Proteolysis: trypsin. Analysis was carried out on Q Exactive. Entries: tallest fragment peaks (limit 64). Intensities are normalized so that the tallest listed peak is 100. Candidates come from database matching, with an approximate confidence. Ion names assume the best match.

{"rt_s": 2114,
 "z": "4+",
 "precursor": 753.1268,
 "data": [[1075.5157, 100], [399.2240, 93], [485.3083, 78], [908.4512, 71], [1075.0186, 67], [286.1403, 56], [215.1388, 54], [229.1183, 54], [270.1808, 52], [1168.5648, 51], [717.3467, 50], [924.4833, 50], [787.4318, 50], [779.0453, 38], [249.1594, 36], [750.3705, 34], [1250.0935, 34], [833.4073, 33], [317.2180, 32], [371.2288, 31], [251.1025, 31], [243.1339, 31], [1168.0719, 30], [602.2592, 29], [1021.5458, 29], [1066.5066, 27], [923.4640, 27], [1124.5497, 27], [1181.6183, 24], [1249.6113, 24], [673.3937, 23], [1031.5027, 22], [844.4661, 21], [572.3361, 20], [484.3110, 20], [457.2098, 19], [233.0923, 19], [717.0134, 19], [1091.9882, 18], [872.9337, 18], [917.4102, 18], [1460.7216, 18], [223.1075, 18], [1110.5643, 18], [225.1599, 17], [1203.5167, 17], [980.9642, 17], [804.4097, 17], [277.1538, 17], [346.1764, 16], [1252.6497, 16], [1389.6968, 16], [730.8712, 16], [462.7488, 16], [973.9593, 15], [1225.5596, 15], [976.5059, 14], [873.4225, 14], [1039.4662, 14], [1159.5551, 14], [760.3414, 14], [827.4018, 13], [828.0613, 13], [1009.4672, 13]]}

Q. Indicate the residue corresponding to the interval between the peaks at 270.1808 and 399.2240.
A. It works out to 129.0432, which fits glutamate (E) (residue mass 129.0426).

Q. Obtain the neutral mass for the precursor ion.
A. 3008.478 Da, calculated as (m/z − 1.00728) × 4.

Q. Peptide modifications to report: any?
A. Nope.

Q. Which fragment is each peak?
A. 317.2180: y3 +IGK, 485.3083: y5 +PA, 572.3361: y6 +S, 673.3937: y7 +T, 787.4318: y8 +N, 924.4833: y9 +H, 462.7488: y9++, 1110.5643: y10 +W, 1181.6183: y11 +A, 1252.6497: y12 +A, 1389.6968: y13 +H, 1460.7216: y14 +A, 730.8712: y14++, 804.4097: y15++ +F, 872.9337: y16++ +H, 923.4640: y17++ +T, 980.9642: y18++ +D, 1031.5027: y19++ +T, 1075.0186: y20++ +S, 717.0134: y20+++, 1124.5497: y21++ +V, 1168.0719: y22++ +S, 779.0453: y22+++, 1249.6113: y23++ +Y, 833.4073: y23+++, 270.1808: b3 +LGV, 399.2240: b4 +E, 371.2288: y4-NH3, 1066.5066: y20-NH3++, 1159.5551: y22-NH3++, 215.1388: int. EI-CO, 223.1075: int. YS-CO, 229.1183: int. VE, 233.0923: int. YS-H2O, 243.1339: int. EI, 249.1594: int. IY-CO, 251.1025: int. YS, 277.1538: int. IY, 286.1403: int. GVE, 1075.5157: y20++ 13C, 1168.5648: y22++ 13C

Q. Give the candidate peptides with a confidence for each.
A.
1. LGVEIYSVSTDTHFAHAAWHNTSPAIGK	0.99

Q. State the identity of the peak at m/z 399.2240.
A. The identity of the m/z 399.2240 peak is b4: the first 4 residues (LGVE), charge 1+.